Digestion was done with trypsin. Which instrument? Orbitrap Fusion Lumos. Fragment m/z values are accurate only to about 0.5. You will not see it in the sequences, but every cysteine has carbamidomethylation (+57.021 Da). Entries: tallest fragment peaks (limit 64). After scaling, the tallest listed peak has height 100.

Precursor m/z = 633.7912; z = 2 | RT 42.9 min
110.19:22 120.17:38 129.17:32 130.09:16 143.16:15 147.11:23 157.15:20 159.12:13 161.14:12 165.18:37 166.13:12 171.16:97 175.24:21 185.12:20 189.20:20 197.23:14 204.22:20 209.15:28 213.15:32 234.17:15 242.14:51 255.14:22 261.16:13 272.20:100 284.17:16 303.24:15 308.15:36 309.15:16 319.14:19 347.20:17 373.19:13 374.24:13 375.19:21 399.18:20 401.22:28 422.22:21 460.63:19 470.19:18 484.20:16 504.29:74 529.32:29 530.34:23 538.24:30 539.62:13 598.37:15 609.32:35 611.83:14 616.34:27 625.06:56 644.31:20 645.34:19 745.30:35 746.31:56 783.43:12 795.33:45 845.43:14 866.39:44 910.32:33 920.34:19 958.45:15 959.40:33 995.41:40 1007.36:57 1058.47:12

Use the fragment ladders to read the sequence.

Precursor neutral mass is 1265.568 Da (m/z 633.7912, charge state 2+).

y ions: C-terminus first, starting mass water plus a proton (19.018):
y1 147.11: +128.09 = K/Q
y2 261.16: +114.05 = N
y3 375.19: +114.03 = N
y4 538.24: +163.05 = Y
y5 609.32: +71.08 = A
y6 795.33: +186.01 = W
y7 910.32: +114.99 = D
y8 1007.36: +97.04 = P
Difference between MH+ and the last y ion: 259.22 = a gap that could be C(+57.02) + V, or K/Q + M

Partial sequence: [259.22]PDWAYNN(K/Q).

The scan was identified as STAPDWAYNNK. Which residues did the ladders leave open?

The gap of 259.22 is STA, calculated 259.117.
Total: 1265.568 Da calculated, 1265.568 Da from the precursor.

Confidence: 99%
Peak labels:
y1+	147.11
W immonium	159.12
a2+	161.14
b3-H2O+	242.14
y2+	261.16
y3+	375.19
y8++	504.29
y4+	538.24
y5+	609.32
parent-H2O++	625.06
y6+	795.33
y7+	910.32
y8+	1007.36